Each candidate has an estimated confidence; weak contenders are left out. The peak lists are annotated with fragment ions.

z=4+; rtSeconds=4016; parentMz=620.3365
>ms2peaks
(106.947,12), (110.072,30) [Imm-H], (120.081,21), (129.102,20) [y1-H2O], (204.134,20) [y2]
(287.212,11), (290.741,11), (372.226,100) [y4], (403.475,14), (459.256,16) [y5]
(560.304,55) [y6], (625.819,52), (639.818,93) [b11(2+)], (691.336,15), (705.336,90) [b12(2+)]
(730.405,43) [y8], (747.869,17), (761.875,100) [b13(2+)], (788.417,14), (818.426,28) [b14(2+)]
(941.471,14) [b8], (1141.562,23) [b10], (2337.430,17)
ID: LARDEGWLAEHMLILGITSPAGK [firm]
PTMs: none
Elemental formula: C111H180N30O32S
Explained intensity: 77%
Bonds covered: 11 of 22
Neutral mass: 2477.317 Da

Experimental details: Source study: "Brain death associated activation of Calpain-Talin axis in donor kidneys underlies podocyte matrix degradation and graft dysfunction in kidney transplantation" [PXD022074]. The sample derives from Homo sapiens. Recorded for this sample: run type: fraction series; material: kidney cortex biopsy, pooled; fraction: gel slice 12. Enzyme: trypsin. Tandem mass spectra were obtained on Q Exactive HF.